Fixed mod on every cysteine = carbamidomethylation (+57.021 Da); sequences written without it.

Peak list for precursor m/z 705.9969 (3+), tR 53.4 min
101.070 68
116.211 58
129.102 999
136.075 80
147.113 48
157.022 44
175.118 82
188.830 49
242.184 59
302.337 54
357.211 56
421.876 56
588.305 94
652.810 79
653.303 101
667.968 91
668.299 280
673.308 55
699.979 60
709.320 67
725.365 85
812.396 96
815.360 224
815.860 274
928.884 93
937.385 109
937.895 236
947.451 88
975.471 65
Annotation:
y1 +K: 147.113
y5: 588.305
y6 +H: 725.365
y7 +S: 812.396
y12++: 709.320
y14++ +PD: 815.360
y17+++ +KDE: 667.968
b2 +IK: 242.184
b3 +D: 357.211
y1-H2O: 129.102
y16-NH3++: 928.884
p-NH3+++: 699.979
imm Q: 101.070
imm Y: 136.075
y17+++ 13C: 668.299
y14++ 13C: 815.860
Candidate: IKDEPDNAQEYSHGQQQK selected as M+1, 0.90
Mods: none
Elemental formula: C88H135N27O34
Monoisotopic mass: 2113.9665 Da
Bonds covered: 9 of 17
Residues the ladder does not order: P5-D6, N7-Y11, G14-Q17

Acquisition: Material from Homo sapiens was analysed. Experimental condition: fraction: 01. Cleavage enzyme: trypsin. Ions fragmented via HCD.